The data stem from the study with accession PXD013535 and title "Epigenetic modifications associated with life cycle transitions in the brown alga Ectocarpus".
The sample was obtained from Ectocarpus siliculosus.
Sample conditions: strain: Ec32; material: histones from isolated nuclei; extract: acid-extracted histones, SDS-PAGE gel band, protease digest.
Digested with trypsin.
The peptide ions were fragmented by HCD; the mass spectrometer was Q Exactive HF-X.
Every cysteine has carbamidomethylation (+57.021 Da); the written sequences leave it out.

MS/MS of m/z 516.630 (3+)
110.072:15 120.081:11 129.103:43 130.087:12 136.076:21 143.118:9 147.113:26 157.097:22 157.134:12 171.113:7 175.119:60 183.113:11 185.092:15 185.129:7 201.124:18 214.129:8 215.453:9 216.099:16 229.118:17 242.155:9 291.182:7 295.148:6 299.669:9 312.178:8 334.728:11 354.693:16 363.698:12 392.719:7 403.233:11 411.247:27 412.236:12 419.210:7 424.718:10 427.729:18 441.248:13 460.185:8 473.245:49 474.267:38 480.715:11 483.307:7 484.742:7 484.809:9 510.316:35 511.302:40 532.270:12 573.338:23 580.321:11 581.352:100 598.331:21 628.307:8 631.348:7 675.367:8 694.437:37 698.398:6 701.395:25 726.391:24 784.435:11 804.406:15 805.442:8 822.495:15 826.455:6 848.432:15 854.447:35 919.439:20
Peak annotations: 175.12 [y1 +R]; 312.18 [y2 +H]; 411.25 [y3 +V]; 510.32 [y4 +V]; 581.35 [y5 +A]; 291.18 [y5^2+]; 694.44 [y6 +I]; 822.50 [y7 +Q]; 214.13 [b2 +GR]; 412.24 [b4 +PT]; 511.30 [b5 +V]; 598.33 [b6 +S]; 299.67 [b6^2+]; 726.39 [b7 +Q]; 363.70 [b7^2+]; 854.45 [b8 +Q]; 427.73 [b8^2+]; 295.15 [y2-NH3]; 403.23 [y7-NH3^2+]; 580.32 [b6-H2O]; 354.69 [b7-H2O^2+]; 419.21 [b8-NH3^2+]; 483.31 [a5]; 698.40 [a7]; 826.46 [a8]; 143.12 [internal AV-CO]; 157.13 [internal IA-CO]; 171.11 [internal AV]; 183.11 [internal TV-H2O]; 185.13 [internal IA]; 201.12 [internal TV]; 216.10 [internal SQ]; 441.25 [internal QQIA]; 110.07 [Imm-H]
Best match: GRPTVSQQIAVVHR
P(correct): 0.99
Modified residues: none | Formula: C66H114N24O19 | Monoisotopic mass: 1546.8692 Da | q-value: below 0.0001 | Observed mass: 1546.868 Da | Order not shown by the fragments: G1-R2, P3-T4
Looks chimeric with: SPM(+15.99)QVALDR [z=2] - 185.09 [b2]; 460.19 [b4]; 474.27 [y4]; 573.34 [y5]; 701.40 [y6]; 848.43 [y7]